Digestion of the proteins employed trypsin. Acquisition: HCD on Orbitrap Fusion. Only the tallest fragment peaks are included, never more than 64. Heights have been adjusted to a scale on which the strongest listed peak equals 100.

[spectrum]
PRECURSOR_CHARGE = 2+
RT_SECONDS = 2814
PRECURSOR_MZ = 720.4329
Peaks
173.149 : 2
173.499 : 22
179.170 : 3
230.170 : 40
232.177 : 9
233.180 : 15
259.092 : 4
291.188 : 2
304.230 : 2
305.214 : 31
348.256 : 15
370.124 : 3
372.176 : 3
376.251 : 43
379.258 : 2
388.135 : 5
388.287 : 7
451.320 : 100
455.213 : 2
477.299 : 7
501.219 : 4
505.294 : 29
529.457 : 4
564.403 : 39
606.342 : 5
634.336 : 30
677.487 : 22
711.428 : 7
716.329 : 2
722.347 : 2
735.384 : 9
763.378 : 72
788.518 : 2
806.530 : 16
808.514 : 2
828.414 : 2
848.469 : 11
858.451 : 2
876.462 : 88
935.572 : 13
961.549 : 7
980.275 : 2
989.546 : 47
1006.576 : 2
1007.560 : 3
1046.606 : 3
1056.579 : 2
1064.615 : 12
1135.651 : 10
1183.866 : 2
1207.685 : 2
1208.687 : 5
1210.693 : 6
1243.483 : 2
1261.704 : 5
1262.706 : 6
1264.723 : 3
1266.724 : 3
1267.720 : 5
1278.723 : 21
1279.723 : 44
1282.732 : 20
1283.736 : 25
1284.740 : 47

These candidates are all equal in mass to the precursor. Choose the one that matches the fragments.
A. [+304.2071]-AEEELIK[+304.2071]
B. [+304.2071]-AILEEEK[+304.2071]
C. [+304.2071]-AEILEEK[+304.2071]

Best fit: A

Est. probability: 99%
Peak identities: 451.320: y1, 564.403: y2, 677.487: y3, 806.530: y4, 935.572: y5, 1064.615: y6, 376.251: b1, 505.294: b2, 634.336: b3, 763.378: b4, 876.462: b5, 989.546: b6, 788.518: y4-H2O, 1046.606: y6-H2O, 858.451: b5-H2O, 348.256: a1, 477.299: a2, 606.342: a3, 735.384: a4, 848.469: a5, 961.549: a6, 711.428: parent-H2O²⁺, 259.092: internal EE, 370.124: internal EEE-H2O, 372.176: internal EEL, 388.135: internal EEE, 501.219: internal EEEL, 305.214: whole tag